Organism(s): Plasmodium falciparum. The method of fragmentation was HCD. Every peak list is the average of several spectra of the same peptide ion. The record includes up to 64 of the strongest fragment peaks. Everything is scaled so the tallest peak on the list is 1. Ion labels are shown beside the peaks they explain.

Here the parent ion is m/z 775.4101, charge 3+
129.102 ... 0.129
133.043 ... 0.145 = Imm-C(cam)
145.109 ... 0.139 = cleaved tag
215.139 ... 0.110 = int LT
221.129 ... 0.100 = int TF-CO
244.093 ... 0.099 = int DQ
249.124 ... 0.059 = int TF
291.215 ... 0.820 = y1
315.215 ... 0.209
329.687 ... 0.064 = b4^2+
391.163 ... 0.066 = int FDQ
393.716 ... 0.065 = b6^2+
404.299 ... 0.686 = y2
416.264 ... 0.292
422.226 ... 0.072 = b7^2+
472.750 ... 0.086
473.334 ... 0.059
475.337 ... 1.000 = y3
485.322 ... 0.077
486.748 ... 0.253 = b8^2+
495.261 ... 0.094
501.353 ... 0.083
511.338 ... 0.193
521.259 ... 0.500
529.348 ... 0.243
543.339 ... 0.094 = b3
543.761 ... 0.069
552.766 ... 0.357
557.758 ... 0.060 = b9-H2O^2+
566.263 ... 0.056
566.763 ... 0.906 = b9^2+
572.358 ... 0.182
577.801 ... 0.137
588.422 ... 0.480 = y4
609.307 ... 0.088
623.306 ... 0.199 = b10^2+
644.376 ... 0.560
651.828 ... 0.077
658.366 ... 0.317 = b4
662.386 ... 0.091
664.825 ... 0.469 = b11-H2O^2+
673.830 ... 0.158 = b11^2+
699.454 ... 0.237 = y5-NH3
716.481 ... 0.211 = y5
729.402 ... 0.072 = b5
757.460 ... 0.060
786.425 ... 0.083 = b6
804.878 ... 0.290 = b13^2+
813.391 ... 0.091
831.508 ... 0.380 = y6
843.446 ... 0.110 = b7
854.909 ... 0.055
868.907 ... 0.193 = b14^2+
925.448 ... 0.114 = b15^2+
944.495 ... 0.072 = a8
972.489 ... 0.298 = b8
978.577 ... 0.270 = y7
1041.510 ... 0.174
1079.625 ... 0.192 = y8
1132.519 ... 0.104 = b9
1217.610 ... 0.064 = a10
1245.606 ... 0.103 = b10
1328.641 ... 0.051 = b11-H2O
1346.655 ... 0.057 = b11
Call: [+144.1021]-RIEDAGGEC[+57.0215]LTFDQLALK[+144.1021]
Confidence in the match: 0.99
Modified residues: an iTRAQ 4-plex tag on the N-terminus, carbamidomethylation on C9 and an iTRAQ 4-plex tag on K18; Share of listed intensity explained: 70%; Bonds covered: 15 of 17; Residues the ladder does not order: R1-E3